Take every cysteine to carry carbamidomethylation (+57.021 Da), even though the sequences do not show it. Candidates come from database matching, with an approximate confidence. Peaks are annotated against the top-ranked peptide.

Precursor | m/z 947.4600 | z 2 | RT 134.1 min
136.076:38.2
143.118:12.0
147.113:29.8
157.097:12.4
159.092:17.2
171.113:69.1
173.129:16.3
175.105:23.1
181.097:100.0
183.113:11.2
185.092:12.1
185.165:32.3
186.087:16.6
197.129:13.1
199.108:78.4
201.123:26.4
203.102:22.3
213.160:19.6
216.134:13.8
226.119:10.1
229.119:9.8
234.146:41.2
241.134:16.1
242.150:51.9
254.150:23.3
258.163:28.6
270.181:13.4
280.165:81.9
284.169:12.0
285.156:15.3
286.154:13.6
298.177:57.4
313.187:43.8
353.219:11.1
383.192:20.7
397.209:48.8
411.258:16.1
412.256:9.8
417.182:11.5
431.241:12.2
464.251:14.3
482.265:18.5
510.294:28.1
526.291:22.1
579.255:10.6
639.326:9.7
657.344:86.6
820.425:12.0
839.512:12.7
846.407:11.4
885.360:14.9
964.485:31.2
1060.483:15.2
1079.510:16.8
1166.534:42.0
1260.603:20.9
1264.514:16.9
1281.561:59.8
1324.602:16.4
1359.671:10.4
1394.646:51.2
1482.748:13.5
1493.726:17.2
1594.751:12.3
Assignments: imm(W) (159.092), a2 (258.163), b2 (286.154), y5 (579.255), b6-18 (639.326), b6 (657.344), y10-64 (1060.483), y12-64 (1260.603), y12 (1324.602), y13-64 (1359.671)
Sequence: WVGQVSLSTLEDAM[Oxidation]EGR
Match confidence: 90%
Alternatives: none
Modifications: oxidation on M14
Chemical formula: C80H128N22O29S
Matched intensity: 14%
Bonds covered: 4 of 16
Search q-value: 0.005
From protein: Protein argonaute-1 (alg-1, G5EES3)
Protein positions: 268-284
Protein's organism: Caenorhabditis elegans
Neutral mass: 1892.905 Da

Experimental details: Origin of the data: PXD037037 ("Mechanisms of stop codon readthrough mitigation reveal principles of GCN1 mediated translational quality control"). Species in the dataset: Caenorhabditis elegans and Homo sapiens. Proteins were subjected to digestion with trypsin. Instrument: Q Exactive HF, HCD.